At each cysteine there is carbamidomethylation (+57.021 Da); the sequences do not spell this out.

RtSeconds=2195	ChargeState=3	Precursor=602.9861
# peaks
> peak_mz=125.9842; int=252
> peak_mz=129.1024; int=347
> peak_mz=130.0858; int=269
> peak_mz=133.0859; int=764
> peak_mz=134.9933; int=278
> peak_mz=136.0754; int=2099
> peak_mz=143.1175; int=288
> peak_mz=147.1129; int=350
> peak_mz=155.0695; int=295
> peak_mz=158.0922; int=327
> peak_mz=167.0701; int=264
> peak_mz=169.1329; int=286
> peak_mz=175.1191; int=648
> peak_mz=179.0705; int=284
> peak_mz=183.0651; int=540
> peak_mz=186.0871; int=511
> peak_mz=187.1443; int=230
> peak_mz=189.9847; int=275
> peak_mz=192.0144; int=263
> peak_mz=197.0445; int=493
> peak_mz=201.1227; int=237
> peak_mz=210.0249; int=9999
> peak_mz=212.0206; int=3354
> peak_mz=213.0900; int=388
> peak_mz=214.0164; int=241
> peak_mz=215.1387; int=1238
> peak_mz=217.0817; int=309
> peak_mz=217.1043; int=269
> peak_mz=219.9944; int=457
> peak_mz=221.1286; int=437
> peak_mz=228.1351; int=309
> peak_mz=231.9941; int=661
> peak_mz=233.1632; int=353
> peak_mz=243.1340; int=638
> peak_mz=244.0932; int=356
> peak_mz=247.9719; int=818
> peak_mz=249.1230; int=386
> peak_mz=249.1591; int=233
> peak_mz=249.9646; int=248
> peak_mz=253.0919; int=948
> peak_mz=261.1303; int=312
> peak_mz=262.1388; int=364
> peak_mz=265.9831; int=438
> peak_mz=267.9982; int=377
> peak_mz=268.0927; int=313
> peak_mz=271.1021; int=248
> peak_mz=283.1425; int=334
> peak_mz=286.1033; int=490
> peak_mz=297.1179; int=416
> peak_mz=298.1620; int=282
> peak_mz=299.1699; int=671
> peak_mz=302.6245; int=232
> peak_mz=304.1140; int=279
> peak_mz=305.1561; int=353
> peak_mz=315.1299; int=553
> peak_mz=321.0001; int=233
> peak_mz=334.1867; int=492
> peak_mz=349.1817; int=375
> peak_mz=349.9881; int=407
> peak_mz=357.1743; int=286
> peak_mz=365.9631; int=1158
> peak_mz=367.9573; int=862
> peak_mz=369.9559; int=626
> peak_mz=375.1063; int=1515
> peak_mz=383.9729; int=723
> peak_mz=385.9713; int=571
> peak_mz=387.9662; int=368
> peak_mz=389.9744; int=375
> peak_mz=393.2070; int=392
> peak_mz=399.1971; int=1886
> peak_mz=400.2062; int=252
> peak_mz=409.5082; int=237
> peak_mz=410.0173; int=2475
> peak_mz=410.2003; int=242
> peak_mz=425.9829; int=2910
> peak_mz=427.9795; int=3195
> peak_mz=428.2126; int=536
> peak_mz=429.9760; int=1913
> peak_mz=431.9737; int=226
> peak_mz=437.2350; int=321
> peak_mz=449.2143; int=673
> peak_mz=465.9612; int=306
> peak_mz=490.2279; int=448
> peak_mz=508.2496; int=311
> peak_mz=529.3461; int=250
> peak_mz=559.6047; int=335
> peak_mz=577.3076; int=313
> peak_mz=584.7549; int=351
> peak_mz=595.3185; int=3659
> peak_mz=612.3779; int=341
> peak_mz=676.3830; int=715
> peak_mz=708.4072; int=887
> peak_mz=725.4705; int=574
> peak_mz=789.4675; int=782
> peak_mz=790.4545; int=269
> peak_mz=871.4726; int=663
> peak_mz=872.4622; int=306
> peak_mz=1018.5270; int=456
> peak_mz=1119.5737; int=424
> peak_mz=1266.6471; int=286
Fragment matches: y1 at 147.11; y2 at 262.14; y3 at 399.20; y5 at 595.32; y5^2 at 298.16; y6 at 708.41; y7 at 871.47; y8 at 1018.53; y9 at 1119.57; y10 at 1266.65; b2 at 243.13; b3 at 357.17; b4 at 428.21; y1-H2O at 129.10; y1-NH3 at 130.09; y5-H2O at 577.31; b4-H2O at 410.20; a2 at 215.14; int ENA-H2O at 297.12; int NAL at 299.17; int ENA at 315.13; int PVH at 334.19; int PVHD at 449.21; immonium Y at 136.08
Putative peptide: IENALFTFYLPVHDK (very strong)
Molecular formula: C87H127N19O23 | Precursor mass error: +0.7 ppm | Matched intensity: 25% | Bond coverage: 12 of 14 | Taxon: Plasmodium falciparum | Neutral mass: 1805.936 Da | Order not shown by the fragments: I1-E2, P11-V12

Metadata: Biological source: Plasmodium falciparum 3D7. Saponin-isolated parasites lysed in NP-40 buffer; GFP-Trap immunoprecipitation; SDS elution, short SDS-PAGE stacking, in-gel trypsin digestion; LC-MS/MS on Q Exactive HF with HCD fragmentation. Experimental condition: material: parasite lysate (asexual erythrocytic stages); genotype: GFP-expressing control; treatment: GFP-Trap immunoprecipitation; time: asynchronous culture; medium: RPMI 1640-albumax with human erythrocytes; extract: GFP-Trap eluate, in-gel tryptic digest. The peptides come from proteins digested with trypsin. Data were collected with HCD fragmentation on Q Exactive HF.